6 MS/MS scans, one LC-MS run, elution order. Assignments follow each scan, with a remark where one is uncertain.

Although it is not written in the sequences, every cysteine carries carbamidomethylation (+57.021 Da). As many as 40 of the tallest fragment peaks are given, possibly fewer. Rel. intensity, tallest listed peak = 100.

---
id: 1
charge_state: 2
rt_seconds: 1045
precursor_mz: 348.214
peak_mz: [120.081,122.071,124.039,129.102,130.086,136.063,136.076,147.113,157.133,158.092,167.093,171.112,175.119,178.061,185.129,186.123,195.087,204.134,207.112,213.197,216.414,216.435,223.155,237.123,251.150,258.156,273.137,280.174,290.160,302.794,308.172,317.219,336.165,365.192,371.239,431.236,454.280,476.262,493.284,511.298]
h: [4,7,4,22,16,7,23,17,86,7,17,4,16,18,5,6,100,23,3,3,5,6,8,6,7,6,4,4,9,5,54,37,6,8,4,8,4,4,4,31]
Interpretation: AIGHIGK
Estimated confidence: 85%
Bonds covered: 5 of 6 | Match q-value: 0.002 | Protein: Alanine--tRNA ligase (alaS, B4EUV7) | Species: Proteus mirabilis | Precursor neutral mass: 694.413 Da
Annotated peaks: 129.102 = y1-H2O | 130.086 = y1-NH3 | 147.113 = y1 | 157.133 = a2 | 185.129 = b2 | 186.123 = y2-H2O | 204.134 = y2 | 308.172 = internal IGH | 317.219 = y3 | 365.192 = internal GHIG | 454.280 = y4 | 511.298 = y5

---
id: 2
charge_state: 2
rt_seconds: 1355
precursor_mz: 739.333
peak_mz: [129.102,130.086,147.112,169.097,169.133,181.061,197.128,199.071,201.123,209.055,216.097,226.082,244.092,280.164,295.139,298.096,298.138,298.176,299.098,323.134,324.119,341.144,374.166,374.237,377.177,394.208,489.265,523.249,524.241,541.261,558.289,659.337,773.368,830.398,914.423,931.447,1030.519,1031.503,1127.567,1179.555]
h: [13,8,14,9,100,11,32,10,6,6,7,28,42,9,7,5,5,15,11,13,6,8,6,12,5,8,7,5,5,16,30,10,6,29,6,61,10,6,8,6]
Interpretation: unknown
Precursor neutral mass: 1476.651 Da

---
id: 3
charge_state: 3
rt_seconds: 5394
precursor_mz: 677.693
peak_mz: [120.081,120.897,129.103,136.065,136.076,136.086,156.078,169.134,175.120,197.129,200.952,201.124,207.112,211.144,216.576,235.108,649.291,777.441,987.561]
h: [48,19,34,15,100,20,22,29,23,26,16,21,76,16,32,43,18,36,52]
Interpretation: unknown
Precursor neutral mass: 2030.057 Da

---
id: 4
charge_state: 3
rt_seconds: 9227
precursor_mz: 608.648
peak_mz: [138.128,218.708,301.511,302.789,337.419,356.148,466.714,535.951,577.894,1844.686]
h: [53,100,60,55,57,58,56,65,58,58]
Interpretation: no confident match
Precursor neutral mass: 1822.922 Da

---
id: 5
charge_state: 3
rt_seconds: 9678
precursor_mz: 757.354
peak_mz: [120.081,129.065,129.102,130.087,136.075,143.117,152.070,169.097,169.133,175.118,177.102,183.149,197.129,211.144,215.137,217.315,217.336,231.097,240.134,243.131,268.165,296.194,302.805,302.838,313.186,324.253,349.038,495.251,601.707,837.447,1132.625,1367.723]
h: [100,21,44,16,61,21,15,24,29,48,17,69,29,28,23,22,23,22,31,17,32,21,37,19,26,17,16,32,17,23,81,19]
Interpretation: no confident match
Precursor neutral mass: 2269.040 Da

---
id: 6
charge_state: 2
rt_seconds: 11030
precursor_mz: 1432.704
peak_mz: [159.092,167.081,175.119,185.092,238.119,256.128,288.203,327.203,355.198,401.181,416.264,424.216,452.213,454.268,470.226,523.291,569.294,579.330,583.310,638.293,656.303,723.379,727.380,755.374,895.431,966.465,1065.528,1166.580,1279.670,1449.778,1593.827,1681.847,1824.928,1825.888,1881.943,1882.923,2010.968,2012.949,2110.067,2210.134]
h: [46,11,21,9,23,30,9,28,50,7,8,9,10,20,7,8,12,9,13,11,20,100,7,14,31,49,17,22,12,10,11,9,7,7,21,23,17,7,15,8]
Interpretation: QVKYTPRHNHFVEDMLNHDLTNR
Estimated confidence: 40%
Could also be: LAVSLGGTESLACHPGSTTHSGVPMELR 15%
Precursor neutral mass: 2863.393 Da
Annotated peaks for the leading candidate: 175.119 = y1 | 755.374 = y6 | 1882.923 = b15 | 2110.067 = b17

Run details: Species in the dataset: Candida albicans and Proteus mirabilis HI4320. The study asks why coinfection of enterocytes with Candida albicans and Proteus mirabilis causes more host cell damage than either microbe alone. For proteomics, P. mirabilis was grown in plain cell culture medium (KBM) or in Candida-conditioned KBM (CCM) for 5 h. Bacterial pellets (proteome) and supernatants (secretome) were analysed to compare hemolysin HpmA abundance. The proteins underwent trypsin digestion. The instrument used was Q Exactive HF.